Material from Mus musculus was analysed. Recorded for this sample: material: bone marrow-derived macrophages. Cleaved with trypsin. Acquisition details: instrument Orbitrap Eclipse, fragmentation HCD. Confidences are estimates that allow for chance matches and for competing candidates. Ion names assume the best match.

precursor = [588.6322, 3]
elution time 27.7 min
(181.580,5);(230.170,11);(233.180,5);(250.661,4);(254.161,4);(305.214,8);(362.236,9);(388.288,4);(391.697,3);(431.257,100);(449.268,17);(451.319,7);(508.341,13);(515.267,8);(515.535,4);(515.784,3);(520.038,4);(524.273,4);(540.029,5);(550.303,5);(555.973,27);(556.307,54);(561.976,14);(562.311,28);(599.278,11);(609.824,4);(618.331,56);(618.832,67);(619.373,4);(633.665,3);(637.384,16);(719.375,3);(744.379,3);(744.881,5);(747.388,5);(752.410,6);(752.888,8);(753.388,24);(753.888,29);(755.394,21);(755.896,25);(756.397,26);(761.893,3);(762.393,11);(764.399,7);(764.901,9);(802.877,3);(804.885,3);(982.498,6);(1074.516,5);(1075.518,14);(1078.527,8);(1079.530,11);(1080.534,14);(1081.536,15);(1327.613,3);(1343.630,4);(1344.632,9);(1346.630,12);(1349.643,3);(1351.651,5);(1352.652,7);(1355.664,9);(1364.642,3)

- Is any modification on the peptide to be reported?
  Yes, it bears a TMTpro tag on the N-terminus, phosphorylation on S2 and a TMTpro tag on K10.

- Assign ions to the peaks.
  [(451.319, "y(1) +K(+304.21)"), (508.341, "y(2) +G"), (637.384, "y(3) +E"), (752.410, "y(4) +D"), (982.498, "y(6) +TE"), (618.331, "y(8)²⁺ +PR"), (362.236, "b(1) +(+304.21)-G"), (391.697, "b(4)²⁺ +S(+79.97)PR"), (619.373, "y(3)-H2O"), (431.257, "b(2)-H3PO4"), (515.267, "b(7)-H3PO4²⁺"), (555.973, "parent-H3PO4³⁺"), (599.278, "internal-PRTED"), (305.214, "tag ion"), (618.832, "y(8)²⁺ isotope")]

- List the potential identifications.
  (+304.21)-GS(+79.97)PRTEDEGK(+304.21), 0.99

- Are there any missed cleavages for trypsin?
  The peptide has 1, after R4.

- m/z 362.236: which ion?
  Peak m/z 362.236 -> b(1): the first residue (G), charge 1+.